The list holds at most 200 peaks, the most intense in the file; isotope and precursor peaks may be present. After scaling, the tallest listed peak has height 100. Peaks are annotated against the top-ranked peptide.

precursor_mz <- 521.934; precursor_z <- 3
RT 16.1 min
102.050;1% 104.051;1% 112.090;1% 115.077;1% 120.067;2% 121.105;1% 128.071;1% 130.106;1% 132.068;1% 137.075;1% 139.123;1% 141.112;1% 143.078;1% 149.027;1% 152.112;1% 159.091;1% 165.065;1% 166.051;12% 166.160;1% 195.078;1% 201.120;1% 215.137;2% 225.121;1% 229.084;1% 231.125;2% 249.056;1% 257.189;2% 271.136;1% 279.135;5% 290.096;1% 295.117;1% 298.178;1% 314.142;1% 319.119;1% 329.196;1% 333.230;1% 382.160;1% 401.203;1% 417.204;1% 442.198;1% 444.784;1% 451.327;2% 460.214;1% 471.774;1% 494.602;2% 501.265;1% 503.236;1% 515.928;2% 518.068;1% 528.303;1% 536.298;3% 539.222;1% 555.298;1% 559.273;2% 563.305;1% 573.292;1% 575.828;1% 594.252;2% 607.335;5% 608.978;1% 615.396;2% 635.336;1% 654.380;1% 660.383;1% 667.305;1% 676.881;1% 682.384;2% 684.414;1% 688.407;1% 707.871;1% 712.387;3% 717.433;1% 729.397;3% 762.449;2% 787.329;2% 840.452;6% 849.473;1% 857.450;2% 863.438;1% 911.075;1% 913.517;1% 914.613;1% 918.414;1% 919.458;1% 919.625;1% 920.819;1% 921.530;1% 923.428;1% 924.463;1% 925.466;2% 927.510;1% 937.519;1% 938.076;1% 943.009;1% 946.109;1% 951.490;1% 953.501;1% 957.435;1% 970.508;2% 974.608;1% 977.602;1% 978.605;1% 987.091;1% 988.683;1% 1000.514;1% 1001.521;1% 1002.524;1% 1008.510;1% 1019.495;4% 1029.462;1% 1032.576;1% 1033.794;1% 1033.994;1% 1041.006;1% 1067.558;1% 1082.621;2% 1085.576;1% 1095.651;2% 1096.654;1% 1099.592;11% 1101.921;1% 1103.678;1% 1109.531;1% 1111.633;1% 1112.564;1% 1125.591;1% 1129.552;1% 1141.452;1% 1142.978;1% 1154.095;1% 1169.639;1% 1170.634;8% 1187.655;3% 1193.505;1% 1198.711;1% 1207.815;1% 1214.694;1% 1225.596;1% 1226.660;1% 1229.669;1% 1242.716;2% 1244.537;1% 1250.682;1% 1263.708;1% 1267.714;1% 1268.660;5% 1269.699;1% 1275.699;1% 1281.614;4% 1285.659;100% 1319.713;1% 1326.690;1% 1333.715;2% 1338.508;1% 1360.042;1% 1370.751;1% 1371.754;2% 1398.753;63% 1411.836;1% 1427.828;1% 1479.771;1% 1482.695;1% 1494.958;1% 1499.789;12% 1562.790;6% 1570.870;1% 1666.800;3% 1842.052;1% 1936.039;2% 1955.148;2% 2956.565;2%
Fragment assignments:
Imm-M	104.051
y1	166.051
internal SI	201.120
y2-CH4SO	215.137
y2	279.135
y4-CH4SO	401.203
b4-H2O	442.198
b4	460.214
precursor-H2O³⁺	515.928
b5-H2O	555.298
b5	573.292
y5	594.252
b6-NH3	712.387
b6	729.397
b7-NH3	840.452
b7	857.450
b8-NH3	953.501
b8	970.508
b9	1099.592
b10	1170.634
b11-NH3	1268.660
b11	1285.659
a12	1370.751
a12 M+1	1371.754
b12	1398.753
Rank 1: RESSIRQLEADIM[Oxidation], probability 99%
Modified residues: oxidation on M13 | Elemental formula: C63H110N20O24S | Intensity explained: 59% | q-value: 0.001 | Protein match: Syntaxin-7 (STX7, O15400) | Order not shown by the fragments: R1-S4

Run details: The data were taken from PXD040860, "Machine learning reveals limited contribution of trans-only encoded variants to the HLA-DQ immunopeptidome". Organism of origin: Homo sapiens. Proteolytic digestion was not part of the sample preparation. Data were collected on TripleTOF 5600.